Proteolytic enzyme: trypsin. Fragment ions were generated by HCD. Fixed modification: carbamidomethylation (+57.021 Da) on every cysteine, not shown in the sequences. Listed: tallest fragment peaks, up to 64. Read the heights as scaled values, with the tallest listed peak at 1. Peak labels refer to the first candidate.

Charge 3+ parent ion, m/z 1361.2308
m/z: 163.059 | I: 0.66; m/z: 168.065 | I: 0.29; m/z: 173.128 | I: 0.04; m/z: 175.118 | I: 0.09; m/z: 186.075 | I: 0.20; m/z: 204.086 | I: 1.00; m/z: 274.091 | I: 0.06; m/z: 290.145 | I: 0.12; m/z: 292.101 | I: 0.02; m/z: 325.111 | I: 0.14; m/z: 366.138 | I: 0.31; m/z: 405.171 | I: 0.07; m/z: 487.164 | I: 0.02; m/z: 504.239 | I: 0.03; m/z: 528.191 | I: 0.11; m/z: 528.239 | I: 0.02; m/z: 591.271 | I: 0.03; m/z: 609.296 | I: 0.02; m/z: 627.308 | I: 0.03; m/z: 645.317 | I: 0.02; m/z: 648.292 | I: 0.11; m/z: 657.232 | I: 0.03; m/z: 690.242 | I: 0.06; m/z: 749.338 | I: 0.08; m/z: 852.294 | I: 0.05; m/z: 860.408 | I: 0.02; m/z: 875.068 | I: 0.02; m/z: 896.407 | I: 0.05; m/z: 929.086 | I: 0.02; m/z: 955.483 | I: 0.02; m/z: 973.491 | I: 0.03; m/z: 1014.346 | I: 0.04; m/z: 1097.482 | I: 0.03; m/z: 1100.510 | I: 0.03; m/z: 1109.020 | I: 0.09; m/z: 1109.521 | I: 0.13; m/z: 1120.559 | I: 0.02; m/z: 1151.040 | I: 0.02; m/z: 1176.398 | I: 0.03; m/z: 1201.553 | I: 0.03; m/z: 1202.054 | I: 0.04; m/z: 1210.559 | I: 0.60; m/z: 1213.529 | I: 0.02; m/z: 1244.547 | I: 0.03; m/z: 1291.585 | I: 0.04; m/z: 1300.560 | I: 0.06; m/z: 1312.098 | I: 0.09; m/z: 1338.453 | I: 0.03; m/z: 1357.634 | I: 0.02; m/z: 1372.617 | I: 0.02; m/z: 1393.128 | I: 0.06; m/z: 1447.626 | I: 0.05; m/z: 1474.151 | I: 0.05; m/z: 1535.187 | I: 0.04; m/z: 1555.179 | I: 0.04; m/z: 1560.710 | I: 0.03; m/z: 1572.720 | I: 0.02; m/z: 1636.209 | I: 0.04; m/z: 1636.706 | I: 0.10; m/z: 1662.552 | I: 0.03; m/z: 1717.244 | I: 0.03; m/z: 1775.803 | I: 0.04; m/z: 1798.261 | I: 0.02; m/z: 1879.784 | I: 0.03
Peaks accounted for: HexNAc at 204.09 | Y1^2+ at 1210.56 | HexHexNAc at 366.14 | HexNAc-2H2O at 168.07 | HexNAc-H2O at 186.08 | Y0^2+ M+1 at 1109.52 | y2 at 290.15 | y6 at 648.29 | Hex2HexNAc at 528.19 | y1 at 175.12 | Y0^2+ at 1109.02 | Y2^2+ at 1312.10 | y7 at 749.34 | y3 at 405.17 | Y3^2+ at 1393.13 | Y4^2+ at 1474.15 | y8 at 896.41 | Y5^2+ at 1555.18 | a2 at 173.13 | y4 at 504.24 | y5 at 591.27 | b8-H2O at 627.31 | y11 at 1244.55 | b11 at 973.49 | y10 at 1097.48 | Y3^3+ at 929.09 | y14 at 1572.72 | b8 at 645.32 | Y2^3+ at 875.07 | b12 at 1120.56 | b11-H2O at 955.48 | y12 at 1357.63 | b7-H2O at 528.24 | b10 at 860.41
Candidates:
  SLGSGGSVSQLFSNFTGSVDDR plus an N-glycan near 1865 Da; its composition is open 90%
Measured neutral mass: 4080.671 Da